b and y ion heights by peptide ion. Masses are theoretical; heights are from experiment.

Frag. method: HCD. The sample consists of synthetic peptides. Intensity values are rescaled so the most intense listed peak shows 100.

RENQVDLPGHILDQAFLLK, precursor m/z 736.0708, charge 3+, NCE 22
  147.11 8 <y1>
  260.20 7 <y2>
  373.28 3 <y3>
  428.22 1 <b7^2+>
  520.35 2 <y4>
  528.25 2 <b4>
  573.79 47 <b10^2+>
  599.35 10 <y10^2+>
  627.32 3 <b5>
  630.33 44 <b11^2+>
  676.39 26 <y12^2+>
  686.87 14 <b12^2+>
  719.45 10 <y6>
  732.93 100 <y13^2+>
  742.35 67 <b6>
  744.38 21 <b13^2+>
  808.41 6 <b14^2+>
  834.47 11 <y7>
  843.93 13 <b15^2+>
  855.43 19 <b7>
  917.47 17 <b16^2+>
  947.56 30 <y8>
  974.01 13 <b17^2+>
  1009.51 6 <b9>
  1030.55 11 <b18^2+>
  1060.64 15 <y9>
  1146.57 2 <b10>
  1254.72 3 <y11>
  1351.77 2 <y12>

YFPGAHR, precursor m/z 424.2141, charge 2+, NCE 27
  175.12 6 <y1>
  269.15 94 <y5^2+>
  311.14 9 <b2>
  342.68 5 <y6^2+>
  383.21 3 <y3>
  440.24 15 <y4>
  537.29 100 <y5>
  684.36 2 <y6>

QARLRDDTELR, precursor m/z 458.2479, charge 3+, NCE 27
  175.12 17 <y1>
  288.20 50 <y2>
  370.71 17 <b6^2+>
  428.23 67 <b7^2+>
  518.29 33 <y4>
  543.27 100 <b9^2+>
  599.81 17 <b10^2+>

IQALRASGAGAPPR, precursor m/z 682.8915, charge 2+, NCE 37
  175.12 32 <y1>
  242.15 36 <b2>
  272.17 7 <y2>
  313.19 35 <b3>
  369.22 35 <y3>
  463.26 4 <b10^2+>
  497.28 4 <y5>
  562.32 6 <y12^2+>
  582.37 7 <b5>
  625.34 7 <y7>
  712.37 28 <y8>
  783.41 55 <y9>
  925.52 29 <b10>
  996.56 100 <b11>
  1190.66 5 <b13>